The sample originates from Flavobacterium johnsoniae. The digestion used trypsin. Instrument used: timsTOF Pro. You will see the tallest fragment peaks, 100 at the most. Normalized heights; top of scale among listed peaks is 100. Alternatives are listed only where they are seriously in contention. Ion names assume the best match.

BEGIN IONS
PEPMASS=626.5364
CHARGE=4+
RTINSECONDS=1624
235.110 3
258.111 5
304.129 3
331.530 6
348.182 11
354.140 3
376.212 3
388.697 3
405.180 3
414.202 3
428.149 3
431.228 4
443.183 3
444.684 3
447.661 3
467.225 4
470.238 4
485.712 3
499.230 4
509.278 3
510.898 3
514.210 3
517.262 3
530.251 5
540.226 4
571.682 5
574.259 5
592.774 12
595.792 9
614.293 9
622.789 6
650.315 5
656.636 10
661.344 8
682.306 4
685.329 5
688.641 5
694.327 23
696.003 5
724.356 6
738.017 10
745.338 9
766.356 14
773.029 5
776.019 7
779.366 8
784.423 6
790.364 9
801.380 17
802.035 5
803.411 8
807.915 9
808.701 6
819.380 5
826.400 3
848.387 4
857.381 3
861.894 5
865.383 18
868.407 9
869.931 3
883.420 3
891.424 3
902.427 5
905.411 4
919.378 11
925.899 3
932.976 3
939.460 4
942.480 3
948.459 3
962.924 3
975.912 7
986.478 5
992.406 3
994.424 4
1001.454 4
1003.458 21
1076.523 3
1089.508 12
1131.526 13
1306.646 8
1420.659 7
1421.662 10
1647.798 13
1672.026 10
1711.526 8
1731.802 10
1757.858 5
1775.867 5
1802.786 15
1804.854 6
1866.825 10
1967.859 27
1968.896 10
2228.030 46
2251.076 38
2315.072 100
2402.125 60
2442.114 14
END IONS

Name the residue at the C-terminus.
Arginine, symbol R.

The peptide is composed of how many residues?
Residues: 21.

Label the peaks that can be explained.
y6 = 779.366, y8 +HS = 1003.458, y14(2+) = 865.383, y15 +H = 1866.825, y16 +T = 1967.859, y16(3+) = 656.636, y17(3+) +L = 694.327, y18 +F = 2228.030, y19 +S = 2315.072, y20 +S = 2402.125, y20(3+) = 801.380, b12(2+) = 682.306, b14(2+) +HH = 819.380, y7-H2O = 848.387, y8-CH4SO = 939.460, y9-CH4SO = 1076.523, y16-NH3(2+) = 975.912, y19-CH4SO = 2251.076, b3-H2O = 258.111, b4-H2O = 405.180, int. SF = 235.110, int. THD = 354.140, int. LTHD = 467.225, int. HDVF = 499.230

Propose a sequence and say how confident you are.
TSSFLTHDVFNNHHSESQLM(+15.99)R
Estimated probability: 0.99

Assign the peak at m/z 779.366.
What appears at m/z 779.366 is y6, namely the last 6 residues (ESQLMR), charge 1+.

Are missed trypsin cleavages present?
Missed sites: 0.